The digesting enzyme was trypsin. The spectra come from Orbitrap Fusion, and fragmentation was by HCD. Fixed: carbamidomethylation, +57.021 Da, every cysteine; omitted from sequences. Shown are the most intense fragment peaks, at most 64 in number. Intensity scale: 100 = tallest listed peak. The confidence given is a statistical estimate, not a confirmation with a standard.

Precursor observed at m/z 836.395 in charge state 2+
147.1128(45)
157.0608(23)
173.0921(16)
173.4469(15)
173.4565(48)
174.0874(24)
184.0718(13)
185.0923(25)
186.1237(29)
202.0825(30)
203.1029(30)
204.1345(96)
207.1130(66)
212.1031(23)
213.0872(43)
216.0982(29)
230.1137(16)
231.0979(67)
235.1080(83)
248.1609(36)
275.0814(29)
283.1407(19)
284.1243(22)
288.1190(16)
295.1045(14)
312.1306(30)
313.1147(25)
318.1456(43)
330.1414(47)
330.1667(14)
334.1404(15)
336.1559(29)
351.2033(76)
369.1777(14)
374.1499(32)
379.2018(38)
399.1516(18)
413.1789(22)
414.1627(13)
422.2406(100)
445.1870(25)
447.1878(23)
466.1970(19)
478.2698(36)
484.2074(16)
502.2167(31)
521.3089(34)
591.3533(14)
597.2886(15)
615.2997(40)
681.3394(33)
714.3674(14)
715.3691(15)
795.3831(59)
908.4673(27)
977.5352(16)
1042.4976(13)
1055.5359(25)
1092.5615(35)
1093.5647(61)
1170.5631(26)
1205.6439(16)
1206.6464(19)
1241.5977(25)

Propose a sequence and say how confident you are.
NSQTADFINCVAFGK (firm)

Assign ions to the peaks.
y1 147.1128, a2 174.0874, b2-H2O 184.0718, y2-H2O 186.1237, b2 202.0825, y2 204.1345, TAD internal 288.1190, b3-H2O 312.1306, b3-NH3 313.1147, b3 330.1414, ADF internal 334.1404, y3 351.2033, NCV internal 374.1499, b4-H2O 413.1789, b4-NH3 414.1627, y4 422.2406, NCVA internal 445.1870, y5 521.3089, y6 681.3394, y7 795.3831, y8 908.4673, y9 1055.5359, y10 1170.5631, y11 1241.5977

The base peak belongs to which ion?
m/z 422.2406, ion y4, the last 4 residues (AFGK), charge 1+.